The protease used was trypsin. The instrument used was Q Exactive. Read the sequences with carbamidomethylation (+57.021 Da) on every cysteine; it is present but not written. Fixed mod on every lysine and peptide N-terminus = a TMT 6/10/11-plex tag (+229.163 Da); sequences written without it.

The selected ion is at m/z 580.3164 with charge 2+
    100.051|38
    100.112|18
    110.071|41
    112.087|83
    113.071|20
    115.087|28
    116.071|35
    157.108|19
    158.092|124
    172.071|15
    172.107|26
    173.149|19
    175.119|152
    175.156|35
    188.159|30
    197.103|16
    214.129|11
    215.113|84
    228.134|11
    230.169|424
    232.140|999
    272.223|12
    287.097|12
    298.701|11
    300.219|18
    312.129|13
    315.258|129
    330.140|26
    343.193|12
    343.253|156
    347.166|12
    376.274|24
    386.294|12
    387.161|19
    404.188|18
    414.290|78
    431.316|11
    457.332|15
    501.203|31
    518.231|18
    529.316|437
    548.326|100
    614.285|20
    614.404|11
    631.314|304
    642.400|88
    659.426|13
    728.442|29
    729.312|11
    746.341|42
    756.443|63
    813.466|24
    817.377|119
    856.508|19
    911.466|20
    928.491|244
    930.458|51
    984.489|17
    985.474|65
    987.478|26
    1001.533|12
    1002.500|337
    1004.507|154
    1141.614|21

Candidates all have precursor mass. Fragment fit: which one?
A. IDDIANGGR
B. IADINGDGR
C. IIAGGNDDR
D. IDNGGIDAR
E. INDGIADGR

The answer is IADINGDGR, option B. Looking at matched b and y ions, we get 5 for A, 15 for B, 3 for C, 3 for D and 7 for E.

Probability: 0.99
Marked peaks: y2 (232.14), b3 (529.32), cleaved tag (230.17), y6 (631.31), b7 (928.49), b1 (343.25), y1 (175.12), a1 (315.26), y1-17 (158.09), y8 (817.38), b4 (642.40), y2-17 (215.11), imm. R-17 (112.09), b2 (414.29), b5 (756.44), y7 (746.34), y5-17 (501.20), y3-17 (330.14), b6 (813.47), b7-17 (911.47), y6-17 (614.29), y1-18 (157.11), y4-17 (387.16), y4 (404.19), y5 (518.23), internal-NG (172.07), a2 (386.29), internal-NGD (287.10), y3 (347.17), a4 (614.40), y7-17 (729.31), y2-18 (214.13), internal-IN (228.13)